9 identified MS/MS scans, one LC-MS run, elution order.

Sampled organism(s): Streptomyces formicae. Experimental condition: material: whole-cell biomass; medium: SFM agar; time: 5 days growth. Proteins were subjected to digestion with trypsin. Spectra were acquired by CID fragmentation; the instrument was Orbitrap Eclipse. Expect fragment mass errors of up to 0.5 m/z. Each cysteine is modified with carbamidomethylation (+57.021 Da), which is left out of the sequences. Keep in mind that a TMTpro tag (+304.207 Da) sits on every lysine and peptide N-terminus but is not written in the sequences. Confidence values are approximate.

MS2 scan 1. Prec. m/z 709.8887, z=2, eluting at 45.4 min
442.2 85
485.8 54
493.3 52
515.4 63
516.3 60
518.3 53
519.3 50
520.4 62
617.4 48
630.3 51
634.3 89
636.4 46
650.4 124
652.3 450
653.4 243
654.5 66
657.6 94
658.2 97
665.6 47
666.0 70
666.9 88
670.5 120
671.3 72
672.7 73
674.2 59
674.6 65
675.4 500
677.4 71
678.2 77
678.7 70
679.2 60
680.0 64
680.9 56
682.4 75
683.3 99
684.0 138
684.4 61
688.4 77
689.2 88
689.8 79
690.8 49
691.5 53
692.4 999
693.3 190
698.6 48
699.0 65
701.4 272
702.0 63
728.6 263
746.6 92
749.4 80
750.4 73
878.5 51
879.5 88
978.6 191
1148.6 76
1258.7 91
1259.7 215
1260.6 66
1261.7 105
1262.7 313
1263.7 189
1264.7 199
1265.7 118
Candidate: HVEASVGYPR
Chance of being right: 0.90
Other candidates: -
Mods: only the fixed ones
Neutral mass: 1417.763 Da
Order not shown by the fragments: S5-R10
Annotated peaks:
678.2  y6
749.4  y7
878.5  y8
442.2  b1
670.5  b3
652.3  b3-H2O
653.4  b3-H2O iso1

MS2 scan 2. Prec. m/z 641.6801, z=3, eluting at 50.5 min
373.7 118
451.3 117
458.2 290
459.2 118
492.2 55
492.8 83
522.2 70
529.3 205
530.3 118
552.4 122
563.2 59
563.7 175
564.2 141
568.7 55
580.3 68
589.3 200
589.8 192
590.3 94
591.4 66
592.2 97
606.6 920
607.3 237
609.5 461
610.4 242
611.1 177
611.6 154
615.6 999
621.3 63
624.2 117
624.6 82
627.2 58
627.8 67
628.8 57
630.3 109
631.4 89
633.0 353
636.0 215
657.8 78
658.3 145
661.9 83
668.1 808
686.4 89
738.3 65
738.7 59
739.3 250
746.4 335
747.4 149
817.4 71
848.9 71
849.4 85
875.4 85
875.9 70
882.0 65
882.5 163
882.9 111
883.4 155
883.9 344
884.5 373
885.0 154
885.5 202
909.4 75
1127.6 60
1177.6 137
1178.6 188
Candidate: NVIDACAEHGTK
Chance of being right: 0.99
Other candidates: -
Mods: only the fixed ones
Neutral mass: 1922.018 Da
Order not shown by the fragments: N1-A5, C6-A7, E8-H9
Annotated peaks:
451.3  y1
552.4  y2
609.5  y3
875.4  y5
817.4  b5
658.3  b9++
686.4  b10++
373.7  y4++ or b4++
589.3  y8++ or b8++
746.4  y4 or b4
1177.6  y8 or b8
636.0  precursor-H2O+++
610.4  y3 iso1

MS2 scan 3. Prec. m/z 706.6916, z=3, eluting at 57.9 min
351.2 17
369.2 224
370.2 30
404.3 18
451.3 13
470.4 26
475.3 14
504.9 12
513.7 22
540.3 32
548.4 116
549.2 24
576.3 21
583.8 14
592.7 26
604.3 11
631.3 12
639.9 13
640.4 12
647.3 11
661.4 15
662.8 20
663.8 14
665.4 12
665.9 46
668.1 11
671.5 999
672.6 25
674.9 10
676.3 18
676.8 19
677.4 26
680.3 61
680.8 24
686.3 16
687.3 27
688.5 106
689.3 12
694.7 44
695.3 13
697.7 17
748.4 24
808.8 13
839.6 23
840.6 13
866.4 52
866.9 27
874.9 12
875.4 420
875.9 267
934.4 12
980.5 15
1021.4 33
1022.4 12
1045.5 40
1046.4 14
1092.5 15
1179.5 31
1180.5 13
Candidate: VATEPHSASWTYDPPR
Chance of being right: 0.99
Other candidates: -
Mods: only the fixed ones
Neutral mass: 2117.053 Da
Order not shown by the fragments: V1-T3, E4-H6, T11-D13, P14-R16
Annotated peaks:
369.2  y3
748.4  y6
1021.4  y8
1179.5  y10
576.3  b3
470.4  b6++
513.7  b7++
592.7  b9++
875.4  b13++
687.3  b4-H2O
688.5  b4-NH3
540.3  b8-H2O++
866.4  b13-H2O++
548.4  a3
370.2  y3 iso1
689.3  b4-NH3 iso1
1022.4  y8 iso1
1180.5  y10 iso1

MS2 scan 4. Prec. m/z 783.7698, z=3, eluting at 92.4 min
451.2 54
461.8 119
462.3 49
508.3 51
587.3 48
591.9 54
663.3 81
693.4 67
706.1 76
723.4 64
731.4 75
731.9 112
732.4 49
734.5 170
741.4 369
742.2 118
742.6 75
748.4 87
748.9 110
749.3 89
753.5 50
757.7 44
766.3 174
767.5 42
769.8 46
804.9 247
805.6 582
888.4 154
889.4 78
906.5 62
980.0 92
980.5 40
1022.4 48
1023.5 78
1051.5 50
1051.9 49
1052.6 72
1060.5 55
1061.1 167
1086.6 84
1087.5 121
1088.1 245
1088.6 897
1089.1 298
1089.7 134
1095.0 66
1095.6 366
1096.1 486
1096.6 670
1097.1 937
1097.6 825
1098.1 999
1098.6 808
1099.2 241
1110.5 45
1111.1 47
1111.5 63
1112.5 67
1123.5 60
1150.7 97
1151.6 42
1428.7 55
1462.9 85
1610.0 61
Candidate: SFSDFPTIVESIKDR
Chance of being right: 0.90
Other candidates: -
Mods: only the fixed ones
Neutral mass: 2348.288 Da
Order not shown by the fragments: F2-D4, P6-T7, S11-D14
Annotated peaks:
461.8  y5++
1051.5  y6
1150.7  y7
731.9  y10++
804.9  y11++
980.0  y14++
741.4  b4
888.4  b5
1086.6  b7
1088.1  b14++
723.4  b4-H2O
748.9  b11-H2O++
742.2  b4 iso1
889.4  b5 iso1
1151.6  y7 iso1

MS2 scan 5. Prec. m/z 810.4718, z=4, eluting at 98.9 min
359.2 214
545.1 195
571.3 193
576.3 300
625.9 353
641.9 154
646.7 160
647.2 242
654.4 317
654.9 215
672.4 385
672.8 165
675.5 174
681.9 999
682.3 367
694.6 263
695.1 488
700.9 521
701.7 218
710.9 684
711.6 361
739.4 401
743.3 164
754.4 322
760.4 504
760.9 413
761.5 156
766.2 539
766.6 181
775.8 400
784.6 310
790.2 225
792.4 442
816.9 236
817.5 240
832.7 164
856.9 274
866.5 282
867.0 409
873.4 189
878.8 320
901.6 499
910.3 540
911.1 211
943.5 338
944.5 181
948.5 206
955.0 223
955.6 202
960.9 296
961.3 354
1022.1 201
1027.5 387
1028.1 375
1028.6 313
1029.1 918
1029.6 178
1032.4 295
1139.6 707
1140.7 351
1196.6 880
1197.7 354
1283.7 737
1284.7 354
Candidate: ADDKLVGIVLVSHSGPVAEAVVDLAR
Chance of being right: 0.99
Other candidates: -
Mods: only the fixed ones
Neutral mass: 3237.858 Da
Order not shown by the fragments: A1-D3, K4-L5, I8-L10, S12-H13, P16-V17, V21-D23, L24-R26
Annotated peaks:
359.2  y3
672.4  y6
743.3  y7
943.5  y9
1139.6  y11
1196.6  y12
1283.7  y13
754.4  y15++
878.8  y23+++
576.3  b5++
625.9  b6++
654.9  b7++
817.5  b10++
866.5  b11++
1022.1  b14++
681.9  b14+++
700.9  b15+++
790.2  b18+++
710.9  y14++ or b8++
910.3  y18++ or b12++
944.5  y9 iso1
1140.7  y11 iso1
1197.7  y12 iso1
1284.7  y13 iso1

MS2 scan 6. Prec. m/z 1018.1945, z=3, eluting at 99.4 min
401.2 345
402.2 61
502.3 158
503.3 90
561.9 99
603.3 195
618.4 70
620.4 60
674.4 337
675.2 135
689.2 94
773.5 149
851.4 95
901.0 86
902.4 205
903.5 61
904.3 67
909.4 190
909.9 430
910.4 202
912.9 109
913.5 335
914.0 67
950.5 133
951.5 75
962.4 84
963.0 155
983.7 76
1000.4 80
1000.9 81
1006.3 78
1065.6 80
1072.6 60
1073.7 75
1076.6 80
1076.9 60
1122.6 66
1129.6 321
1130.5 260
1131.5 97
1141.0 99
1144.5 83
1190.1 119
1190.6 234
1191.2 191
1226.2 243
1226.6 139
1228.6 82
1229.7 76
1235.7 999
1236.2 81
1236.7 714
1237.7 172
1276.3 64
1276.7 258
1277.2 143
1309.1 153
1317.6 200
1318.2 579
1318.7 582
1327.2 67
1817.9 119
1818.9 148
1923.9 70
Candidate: FASLQVDGLPCFNAVGGLEVATTPER
Chance of being right: 0.99
Other candidates: -
Mods: only the fixed ones
Neutral mass: 3051.562 Da
Order not shown by the fragments: F1-Q5, P10-A14, G17-L18, P24-R26
Annotated peaks:
401.2  y3
502.3  y4
603.3  y5
674.4  y6
773.5  y7
902.4  y8
1072.6  y10
1129.6  y11
1228.6  y12
1817.9  y17
909.9  y17++
851.4  b5
950.5  b6
1065.6  b7
1122.6  b8
561.9  b8++
1235.7  b9
618.4  b9++
913.5  b14++
1923.9  b15
963.0  b15++
1141.0  b19++
1190.6  b20++
1276.3  b22++
1318.2  b23-H2O++
402.2  y3 iso1
675.2  y6 iso1
903.5  y8 iso1
951.5  b6 iso1
1130.5  y11 iso1
1229.7  y12 iso1
1818.9  y17 iso1

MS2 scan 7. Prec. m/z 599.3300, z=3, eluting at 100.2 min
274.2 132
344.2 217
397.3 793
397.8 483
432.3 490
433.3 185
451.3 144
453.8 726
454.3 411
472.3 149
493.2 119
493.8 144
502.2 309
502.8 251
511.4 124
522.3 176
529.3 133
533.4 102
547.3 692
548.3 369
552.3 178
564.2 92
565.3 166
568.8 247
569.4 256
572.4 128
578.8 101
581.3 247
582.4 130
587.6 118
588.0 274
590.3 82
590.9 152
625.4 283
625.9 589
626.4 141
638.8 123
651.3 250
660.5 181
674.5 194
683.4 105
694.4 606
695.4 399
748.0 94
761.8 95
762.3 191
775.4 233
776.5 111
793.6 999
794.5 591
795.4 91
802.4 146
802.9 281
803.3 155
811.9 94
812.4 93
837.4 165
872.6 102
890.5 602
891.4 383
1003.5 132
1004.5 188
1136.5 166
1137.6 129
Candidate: FEIVLDDLDGTVR
Chance of being right: 0.99
Other candidates: -
Mods: only the fixed ones
Neutral mass: 1794.968 Da
Order not shown by the fragments: F1-E2, G10-R13
Annotated peaks:
432.3  y4
547.3  y5
660.5  y6
775.4  y7
890.5  y8
1003.5  y9
502.2  y9++
552.3  y10++
581.3  b2
694.4  b3
793.6  b4
511.4  b6++
568.8  b7++
625.4  b8++
529.3  y5-H2O
274.2  y2 or y5++
433.3  y4 iso1
776.5  y7 iso1
794.5  b4 iso1
891.4  y8 iso1

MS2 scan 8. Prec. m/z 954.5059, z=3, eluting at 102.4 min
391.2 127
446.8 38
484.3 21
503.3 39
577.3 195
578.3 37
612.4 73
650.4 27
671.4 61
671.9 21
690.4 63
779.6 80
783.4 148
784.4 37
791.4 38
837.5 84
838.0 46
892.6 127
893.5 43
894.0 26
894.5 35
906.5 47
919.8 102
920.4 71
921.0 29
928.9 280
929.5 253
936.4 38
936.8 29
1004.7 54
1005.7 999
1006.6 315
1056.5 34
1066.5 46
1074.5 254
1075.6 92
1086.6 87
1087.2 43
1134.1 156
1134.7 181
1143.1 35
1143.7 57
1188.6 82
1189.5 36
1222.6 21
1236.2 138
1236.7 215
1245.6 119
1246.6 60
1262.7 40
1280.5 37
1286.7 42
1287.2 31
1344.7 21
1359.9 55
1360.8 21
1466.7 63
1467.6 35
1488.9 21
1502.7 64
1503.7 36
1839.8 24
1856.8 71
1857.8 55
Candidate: FVVELIPGTVEQGNPADTLWTDR
Chance of being right: 0.99
Other candidates: -
Mods: only the fixed ones
Neutral mass: 2860.496 Da
Order not shown by the fragments: F1-V3, P7-V10, P15-A16, D22-R23
Annotated peaks:
391.2  y3
577.3  y4
690.4  y5
791.4  y6
906.5  y7
1074.5  y9
1188.6  y10
1245.6  y11
1502.7  y13
1856.8  y17
928.9  y17++
650.4  b3
779.6  b4
892.6  b5
1005.7  b6
1359.9  b10
1488.9  b11
837.5  b13++
1086.6  b18++
1143.1  b19++
1236.2  b20++
1286.7  b21++
1056.5  y9-H2O
1839.8  y17-NH3
1134.1  b19-H2O++
578.3  y4 iso1
893.5  b5 iso1
1006.6  b6 iso1
1075.6  y9 iso1
1189.5  y10 iso1
1246.6  y11 iso1
1360.8  b10 iso1
1503.7  y13 iso1
1857.8  y17 iso1

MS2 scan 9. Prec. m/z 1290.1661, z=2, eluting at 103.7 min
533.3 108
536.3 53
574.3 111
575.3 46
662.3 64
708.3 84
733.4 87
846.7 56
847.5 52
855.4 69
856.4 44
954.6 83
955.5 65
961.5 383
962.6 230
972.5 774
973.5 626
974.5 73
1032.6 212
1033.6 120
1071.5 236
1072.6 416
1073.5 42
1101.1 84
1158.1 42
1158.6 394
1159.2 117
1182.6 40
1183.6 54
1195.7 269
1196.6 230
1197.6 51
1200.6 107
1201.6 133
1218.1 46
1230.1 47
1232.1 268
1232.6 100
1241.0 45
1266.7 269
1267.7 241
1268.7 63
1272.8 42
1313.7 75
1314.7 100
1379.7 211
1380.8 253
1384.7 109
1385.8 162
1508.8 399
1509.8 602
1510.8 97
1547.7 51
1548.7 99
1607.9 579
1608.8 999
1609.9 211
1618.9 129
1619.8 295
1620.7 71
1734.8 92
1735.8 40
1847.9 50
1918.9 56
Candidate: LDEALDAYALEVPSTLHGDFV
Chance of being right: 0.99
Other candidates: -
Mods: only the fixed ones
Neutral mass: 2578.318 Da
Order not shown by the fragments: L1-D2, P13-L16, H17-D19, F20-V21
Annotated peaks:
574.3  y5
972.5  y9
1071.5  y10
536.3  y10++
1200.6  y11
1313.7  y12
1384.7  y13
1547.7  y14
1618.9  y15
533.3  b2
662.3  b3
733.4  b4
846.7  b5
961.5  b6
1032.6  b7
1195.7  b8
1266.7  b9
1379.7  b10
1508.8  b11
1607.9  b12
1158.1  b19++
954.6  y9-H2O
1182.6  y11-H2O
1183.6  y11-NH3
575.3  y5 iso1
962.6  b6 iso1
1033.6  b7 iso1
1196.6  b8 iso1
1267.7  b9 iso1